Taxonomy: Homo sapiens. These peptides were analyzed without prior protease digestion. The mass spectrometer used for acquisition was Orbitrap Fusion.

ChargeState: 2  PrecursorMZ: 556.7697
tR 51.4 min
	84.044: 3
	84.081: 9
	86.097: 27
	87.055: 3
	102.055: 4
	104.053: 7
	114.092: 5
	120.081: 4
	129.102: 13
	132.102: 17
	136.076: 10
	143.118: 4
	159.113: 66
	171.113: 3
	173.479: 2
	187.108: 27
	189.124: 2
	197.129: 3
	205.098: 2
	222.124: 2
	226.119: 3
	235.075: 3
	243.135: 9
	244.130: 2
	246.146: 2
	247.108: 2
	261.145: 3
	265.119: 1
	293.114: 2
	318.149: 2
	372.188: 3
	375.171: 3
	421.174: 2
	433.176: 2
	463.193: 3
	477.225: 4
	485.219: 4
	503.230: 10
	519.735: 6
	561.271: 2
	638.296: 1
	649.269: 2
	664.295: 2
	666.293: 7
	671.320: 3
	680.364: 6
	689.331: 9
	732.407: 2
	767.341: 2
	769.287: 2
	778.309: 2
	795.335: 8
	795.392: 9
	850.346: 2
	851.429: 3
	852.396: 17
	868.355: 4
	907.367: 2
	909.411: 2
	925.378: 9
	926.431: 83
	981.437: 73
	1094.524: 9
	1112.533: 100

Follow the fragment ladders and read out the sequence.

Given a precursor m/z of 556.7697 and a charge of 2+, the neutral mass equals 1111.525 Da.

y series, read from the C-terminus, beginning at water plus a proton (19.018):
y1 132.102: +113.084 = L/I
y2 261.145: +129.043 = E
y ion 680.364: +419.219 = an unassigned stretch
y ion 795.392: +115.028 = D
y ion 926.431: +131.039 = M
Step from the last y ion to MH+: 186.10 = a gap that fits S + V (order open)

The b series is read from the N-terminus and starts from a proton (1.007):
b2 187.108: +186.101 = a gap that fits S + V (order open)
b3 318.149: +131.041 = M
b4 433.176: +115.027 = D
b5 561.271: +128.095 = K
b6 689.331: +128.060 = Q
b7 852.396: +163.065 = Y
b8 981.437: +129.041 = E
Whole peptide (MH+, less water) minus the last b ion: 113.08 = L/I

What the steps support is [186.101 Da]MDKQYEL; they leave the rest open. Each L may be isoleucine.

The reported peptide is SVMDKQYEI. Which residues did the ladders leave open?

SV weighs 186.100, for the gap of 186.101.
Whole peptide: calculated 1111.522 Da, measured 1111.525.

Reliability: confident, 99%
What each peak is: 132.10 is y1+; 261.15 is y2+; 680.36 is y5+; 795.39 is y6+; 926.43 is y7+; 187.11 is b2+; 318.15 is b3+; 433.18 is b4+; 561.27 is b5+; 689.33 is b6+; 852.40 is b7+; 981.44 is b8+; 114.09 is y1-H2O+; 243.14 is y2-H2O+; 909.41 is y7-NH3+; 671.32 is b6-H2O+; 159.11 is a2+; 1112.53 is p+; 244.13 is internal DK; 265.12 is internal YE-CO; 293.11 is internal YE; 372.19 is internal DKQ; 375.17 is internal MDK; 421.17 is internal QYE; 503.23 is internal MDKQ; 84.04 is E-H2O immonium; 84.08 is K-NH3 immonium; 86.10 is L/I immonium; 102.06 is E immonium; 104.05 is M immonium; 136.08 is Y immonium